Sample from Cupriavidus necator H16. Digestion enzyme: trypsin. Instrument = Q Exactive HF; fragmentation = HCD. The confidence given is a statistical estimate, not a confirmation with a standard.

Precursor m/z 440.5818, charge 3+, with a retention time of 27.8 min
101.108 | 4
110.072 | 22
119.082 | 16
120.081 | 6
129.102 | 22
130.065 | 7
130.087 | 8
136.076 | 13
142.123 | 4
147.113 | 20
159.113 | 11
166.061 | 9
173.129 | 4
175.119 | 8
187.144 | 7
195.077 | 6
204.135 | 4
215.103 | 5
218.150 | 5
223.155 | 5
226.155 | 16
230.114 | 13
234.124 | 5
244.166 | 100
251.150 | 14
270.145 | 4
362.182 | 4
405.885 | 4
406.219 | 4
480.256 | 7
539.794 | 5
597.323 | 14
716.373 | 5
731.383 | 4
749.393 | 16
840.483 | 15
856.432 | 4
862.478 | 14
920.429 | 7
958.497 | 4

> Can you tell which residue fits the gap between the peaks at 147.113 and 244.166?
Delta = 97.053; match: proline (P) (residue mass 97.053).

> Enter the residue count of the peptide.
It has 12 residues.

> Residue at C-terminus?
Lysine (K).

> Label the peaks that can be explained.
244.166 y2, 110.072 imm H, 129.102 y1-H2O, 147.113 y1, 226.155 y2-H2O, 749.393 b7, 840.483 y8, 862.478 b8, 597.323 internal PTALVD, 251.150 internal IH, 230.114 b2, 130.087 y1-NH3, 480.256 b4, 215.103 internal VD, 223.155 internal IH-CO, 731.383 b7-H2O, 270.145 internal PTA, 101.108 imm K

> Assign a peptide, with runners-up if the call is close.
TQIHPTALVDPK 0.99

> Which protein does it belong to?
Acyl-[acyl-carrier-protein]--UDP-N-acetylglucosamine O-acyltransferase (lpxA, Q0KA28), residues 2 to 13.

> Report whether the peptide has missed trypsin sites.
Count: 0.

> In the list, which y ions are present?
y1, y2 and y8.